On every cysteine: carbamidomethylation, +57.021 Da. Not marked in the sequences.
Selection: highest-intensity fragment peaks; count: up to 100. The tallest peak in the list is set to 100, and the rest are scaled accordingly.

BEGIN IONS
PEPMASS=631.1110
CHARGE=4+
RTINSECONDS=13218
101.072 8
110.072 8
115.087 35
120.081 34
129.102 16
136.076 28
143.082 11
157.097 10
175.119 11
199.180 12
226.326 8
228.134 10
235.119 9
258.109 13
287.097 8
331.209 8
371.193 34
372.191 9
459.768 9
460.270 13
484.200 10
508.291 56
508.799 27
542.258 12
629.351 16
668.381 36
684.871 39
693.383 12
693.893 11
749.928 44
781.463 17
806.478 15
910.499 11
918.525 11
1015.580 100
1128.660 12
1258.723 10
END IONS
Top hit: AAGDNIVGVILLQELPHLSHLGVR
Est. probability: 0.99
Molecular formula: C113H189N33O32 | Calculated monoisotopic mass: 2520.4176 Da | Error: -1.1 ppm | Share of listed intensity explained: 78% | Bond coverage: 13 of 23 | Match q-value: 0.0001 | Residues the ladder does not order: G3-I6, V7-I10, S19-L21, G22-V23
Peak assignments:
immonium Q	101.072
immonium H	110.072
a2	115.087
internal VG-CO	129.102
b2	143.082
internal VG	157.097
y1	175.119
internal NI	228.134
internal PH	235.119
internal QE	258.109
internal GDN	287.097
y3	331.209
internal LQE	371.193
y8(2+)	459.768
y9(2+)	508.291
b6	542.258
y11(2+)	629.351
y6	668.381
y12-NH3(2+)	684.871
y12(2+)	693.383
y13(2+)	749.928
y7	781.463
y14(2+)	806.478
b10	910.499
y8	918.525
y9	1015.580
y10	1128.660

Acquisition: The peptides result from digestion with trypsin. Spectra were acquired on Q Exactive.